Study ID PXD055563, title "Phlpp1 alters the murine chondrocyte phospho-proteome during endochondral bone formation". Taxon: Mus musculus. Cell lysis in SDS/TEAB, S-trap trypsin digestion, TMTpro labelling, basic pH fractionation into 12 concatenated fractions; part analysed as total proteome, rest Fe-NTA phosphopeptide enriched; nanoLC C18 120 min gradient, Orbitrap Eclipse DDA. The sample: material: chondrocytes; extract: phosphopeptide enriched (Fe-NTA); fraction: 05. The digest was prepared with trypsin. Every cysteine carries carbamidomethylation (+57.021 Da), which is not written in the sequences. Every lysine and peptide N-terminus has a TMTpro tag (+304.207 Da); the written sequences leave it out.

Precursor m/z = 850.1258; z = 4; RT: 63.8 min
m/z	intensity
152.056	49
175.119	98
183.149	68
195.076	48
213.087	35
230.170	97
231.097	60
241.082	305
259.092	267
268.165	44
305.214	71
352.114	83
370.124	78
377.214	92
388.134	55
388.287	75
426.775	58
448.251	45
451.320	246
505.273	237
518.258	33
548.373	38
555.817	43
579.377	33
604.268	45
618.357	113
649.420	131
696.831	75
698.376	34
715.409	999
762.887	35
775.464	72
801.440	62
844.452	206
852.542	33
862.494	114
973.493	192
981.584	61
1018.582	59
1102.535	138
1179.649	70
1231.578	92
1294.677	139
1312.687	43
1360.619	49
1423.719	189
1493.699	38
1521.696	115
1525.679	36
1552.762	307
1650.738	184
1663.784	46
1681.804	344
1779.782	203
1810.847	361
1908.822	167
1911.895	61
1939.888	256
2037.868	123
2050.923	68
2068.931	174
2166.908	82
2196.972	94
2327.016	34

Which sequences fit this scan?
KDEES(ph)DEEEEEEEEEEPLGATTR
How sure: firm, 99%
Alternatives: none in contention

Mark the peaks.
{"y1": 175.12, "EE-CO internal": 231.10, "EE-H2O internal": 241.08, "EE internal": 259.09, "PLG internal": 268.17, "intact tag": 305.21, "EEE-H2O internal": 370.12, "y3": 377.21, "EEE internal": 388.13, "b2²⁺": 426.78, "y4": 448.25, "y5": 505.27, "b4²⁺": 555.82, "y6": 618.36, "b6²⁺": 696.83, "y7-NH3": 698.38, "y7": 715.41, "y8": 844.45, "b2": 852.54, "y9": 973.49, "b3": 981.58, "y10": 1102.54, "b5-H3PO4": 1179.65, "y11": 1231.58, "b6-H3PO4": 1294.68, "y12": 1360.62, "b7-H3PO4": 1423.72, "a7": 1493.70, "b7": 1521.70, "b8-H3PO4": 1552.76, "b8": 1650.74, "b9-H3PO4": 1681.80, "b9": 1779.78, "b10-H3PO4": 1810.85, "b10": 1908.82, "b11-H3PO4": 1939.89, "b11": 2037.87, "b12-H3PO4": 2068.93, "b12": 2166.91, "b14-H3PO4": 2327.02}

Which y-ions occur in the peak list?
y1, y3, y4, y5, y6, y7, y8, y9, y10, y11 and y12.

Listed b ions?
b2, b3, b4, b6, b7, b8, b9, b10, b11 and b12.